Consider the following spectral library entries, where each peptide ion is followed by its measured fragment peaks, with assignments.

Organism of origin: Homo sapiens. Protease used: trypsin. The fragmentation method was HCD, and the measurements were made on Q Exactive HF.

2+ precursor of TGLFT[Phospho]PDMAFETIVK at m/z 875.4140
```
x: 120.081 | h: 201 | id: imm F
x: 129.103 | h: 122 | id: y1-H2O
x: 136.076 | h: 57
x: 147.113 | h: 163 | id: y1
x: 159.077 | h: 79 | id: b2
x: 227.139 | h: 101
x: 231.113 | h: 62
x: 246.181 | h: 141 | id: y2
x: 272.161 | h: 465 | id: b3
x: 302.864 | h: 235
x: 355.198 | h: 139
x: 359.266 | h: 57 | id: y3
x: 391.233 | h: 62
x: 460.313 | h: 80 | id: y4
x: 474.272 | h: 76
x: 502.267 | h: 300 | id: b5-H3PO4
x: 576.296 | h: 89
x: 590.359 | h: 61
x: 591.673 | h: 57
x: 617.313 | h: 91 | id: y11-H3PO4++
x: 617.815 | h: 175
x: 690.847 | h: 124 | id: y12-H3PO4++
x: 691.350 | h: 778
x: 736.424 | h: 91 | id: y6
x: 747.892 | h: 92
x: 776.401 | h: 83
x: 807.464 | h: 86 | id: y7
x: 817.921 | h: 166
x: 826.926 | h: 1000
x: 917.427 | h: 65
x: 938.503 | h: 71 | id: y8
x: 939.505 | h: 85
x: 1150.583 | h: 549 | id: y10
x: 1151.585 | h: 707 | id: y10 isotope
x: 1223.231 | h: 166
x: 1223.316 | h: 63
x: 1233.620 | h: 148 | id: y11-H3PO4
x: 1234.625 | h: 328
x: 1381.690 | h: 145
x: 1479.661 | h: 60
```
Estimated confidence: 99%

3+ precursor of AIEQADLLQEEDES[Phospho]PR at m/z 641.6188
```
x: 120.081 | h: 371
x: 129.103 | h: 260
x: 136.076 | h: 291
x: 157.097 | h: 174
x: 157.134 | h: 966 | id: a2
x: 175.119 | h: 293 | id: y1
x: 185.129 | h: 692 | id: b2
x: 192.253 | h: 167
x: 199.180 | h: 208
x: 219.391 | h: 169
x: 240.098 | h: 289 | id: int EQ-H2O
x: 241.082 | h: 392
x: 258.109 | h: 465 | id: int EQ
x: 272.172 | h: 1000 | id: y2
x: 300.156 | h: 263 | id: int ADL
x: 302.704 | h: 931
x: 353.993 | h: 173
x: 366.571 | h: 168
x: 371.193 | h: 337 | id: int IEQ
x: 426.162 | h: 289
x: 442.230 | h: 196 | id: b4
x: 444.174 | h: 189 | id: int EQAD
x: 477.203 | h: 187
x: 480.205 | h: 167
x: 526.191 | h: 320 | id: y8-H2O++
x: 536.302 | h: 178
x: 585.264 | h: 352 | id: y5-H3PO4
x: 593.456 | h: 172
x: 628.295 | h: 690 | id: b6
x: 683.240 | h: 342 | id: y5
x: 704.838 | h: 225
x: 714.306 | h: 414 | id: y6-H3PO4
x: 741.378 | h: 435 | id: b7
x: 794.272 | h: 322 | id: y6-H2O
x: 812.279 | h: 200 | id: y6
x: 843.347 | h: 449 | id: y7-H3PO4
x: 923.310 | h: 168 | id: y7-H2O
x: 941.324 | h: 373 | id: y7
x: 954.380 | h: 336
x: 1052.358 | h: 403 | id: y8-NH3
```
Estimated confidence: 99%

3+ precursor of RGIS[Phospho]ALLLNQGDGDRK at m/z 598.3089
```
x: 228.135 | h: 151 | id: int LN
x: 238.135 | h: 126 | id: y4++
x: 243.109 | h: 124 | id: int NQ
x: 302.862 | h: 130
x: 303.214 | h: 307 | id: y2
x: 339.671 | h: 111 | id: b6++
x: 379.675 | h: 129 | id: y7-NH3++
x: 388.189 | h: 117 | id: y7++
x: 396.213 | h: 110 | id: b7++
x: 422.215 | h: 130
x: 427.692 | h: 187
x: 445.211 | h: 316 | id: y8++
x: 463.733 | h: 594
x: 467.273 | h: 129 | id: b5-H3PO4
x: 475.264 | h: 328 | id: y4
x: 501.753 | h: 152 | id: y9++
x: 559.975 | h: 216
x: 560.308 | h: 251
x: 565.250 | h: 128 | id: b5
x: 565.649 | h: 623 | id: prec-H3PO4+++
x: 565.984 | h: 834 | id: prec-H3PO4+++ isotope
x: 580.357 | h: 379 | id: b6-H3PO4
x: 590.289 | h: 170 | id: y5
x: 592.633 | h: 271 | id: prec-NH3+++
x: 647.312 | h: 847 | id: y6
x: 678.335 | h: 721 | id: b6
x: 693.442 | h: 568 | id: b7-H3PO4
x: 758.345 | h: 123 | id: y7-NH3
x: 775.371 | h: 300 | id: y7
x: 791.419 | h: 1000 | id: b7
x: 806.527 | h: 249 | id: b8-H3PO4
x: 843.422 | h: 307
x: 872.386 | h: 194 | id: y8-NH3
x: 889.413 | h: 505 | id: y8
x: 904.503 | h: 344 | id: b8
x: 920.570 | h: 105 | id: b9-H3PO4
x: 1002.498 | h: 138 | id: y9
x: 1018.546 | h: 109 | id: b9
x: 1019.550 | h: 118 | id: b9 isotope
x: 1224.574 | h: 146
```
Estimated confidence: 99%